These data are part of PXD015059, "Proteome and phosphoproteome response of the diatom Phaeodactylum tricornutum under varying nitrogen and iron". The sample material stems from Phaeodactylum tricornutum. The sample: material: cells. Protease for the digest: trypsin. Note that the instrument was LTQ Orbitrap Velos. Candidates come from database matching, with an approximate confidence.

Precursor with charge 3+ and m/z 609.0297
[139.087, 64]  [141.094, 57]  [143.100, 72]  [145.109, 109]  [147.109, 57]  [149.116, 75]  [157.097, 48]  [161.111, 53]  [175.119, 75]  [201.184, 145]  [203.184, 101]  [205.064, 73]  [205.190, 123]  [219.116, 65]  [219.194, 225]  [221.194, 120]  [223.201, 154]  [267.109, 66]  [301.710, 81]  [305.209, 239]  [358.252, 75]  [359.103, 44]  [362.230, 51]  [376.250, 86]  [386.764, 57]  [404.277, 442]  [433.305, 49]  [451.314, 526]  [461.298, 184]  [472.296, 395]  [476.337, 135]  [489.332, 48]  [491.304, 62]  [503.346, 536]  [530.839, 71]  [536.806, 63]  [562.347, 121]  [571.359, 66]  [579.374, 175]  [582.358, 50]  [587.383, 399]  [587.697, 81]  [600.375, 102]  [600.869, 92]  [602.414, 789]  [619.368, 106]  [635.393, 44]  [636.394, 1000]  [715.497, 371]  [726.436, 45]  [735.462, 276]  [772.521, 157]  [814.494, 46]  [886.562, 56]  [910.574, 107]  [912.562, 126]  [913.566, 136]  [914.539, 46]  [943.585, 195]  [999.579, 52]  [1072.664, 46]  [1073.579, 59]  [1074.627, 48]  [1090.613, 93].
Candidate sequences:
1) (itraq8)-VVVIGNGM(ox)VGQK(itraq8) (0.99)
Modified residues: an iTRAQ 8-plex tag on the N-terminus, oxidation on M8 and an iTRAQ 8-plex tag on K12 | Formula: C66[13C]14H141N21[15N]2O22S | Calculated mass: 1824.0753 Da | Error: -4.4 ppm | Precursor neutral mass: 1824.067 Da
Peak labels:
451.314: y1
579.374: y2
636.394: y3
735.462: y4
404.277: b1
503.346: b2
602.414: b3
715.497: b4
772.521: b5
886.562: b6
943.585: b7
1090.613: b8
433.305: y1-H2O
562.347: y2-NH3
619.368: y3-NH3
1073.579: b8-NH3
587.697: precursor-CH4SO 3+
157.097: int VG
205.064: int GM(ox)
305.209: tag ion